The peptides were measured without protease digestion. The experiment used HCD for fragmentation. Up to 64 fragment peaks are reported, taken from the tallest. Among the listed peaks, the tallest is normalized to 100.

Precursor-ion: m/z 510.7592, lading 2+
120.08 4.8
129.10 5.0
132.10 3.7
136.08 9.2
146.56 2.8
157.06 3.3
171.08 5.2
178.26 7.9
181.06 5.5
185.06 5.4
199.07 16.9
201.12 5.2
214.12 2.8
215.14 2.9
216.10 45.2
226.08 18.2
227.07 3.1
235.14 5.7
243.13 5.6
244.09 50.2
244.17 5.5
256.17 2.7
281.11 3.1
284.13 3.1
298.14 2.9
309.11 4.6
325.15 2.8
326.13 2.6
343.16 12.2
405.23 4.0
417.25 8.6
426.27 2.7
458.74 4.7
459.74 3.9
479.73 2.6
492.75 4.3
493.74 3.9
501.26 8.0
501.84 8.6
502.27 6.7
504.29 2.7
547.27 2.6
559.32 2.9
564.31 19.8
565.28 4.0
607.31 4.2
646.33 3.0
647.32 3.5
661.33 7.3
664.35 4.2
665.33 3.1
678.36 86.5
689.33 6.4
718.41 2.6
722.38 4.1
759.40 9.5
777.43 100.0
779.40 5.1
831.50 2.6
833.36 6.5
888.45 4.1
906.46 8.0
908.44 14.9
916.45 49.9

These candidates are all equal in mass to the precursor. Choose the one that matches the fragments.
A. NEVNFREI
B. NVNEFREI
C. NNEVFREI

A (NEVNFREI).

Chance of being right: 99%
Fragment ions: 777.43 y6, 678.36 y5, 244.09 b2, 216.10 a2, 564.31 y4, 226.08 b2-H2O, 343.16 b3, 417.25 y3, 906.46 y7, 661.33 y5-NH3, 243.13 y2-H2O, 120.08 Imm-F, 888.45 y7-H2O, 132.10 y1, 227.07 b2-NH3, 325.15 b3-H2O, 214.12 int(VN), 326.13 b3-NH3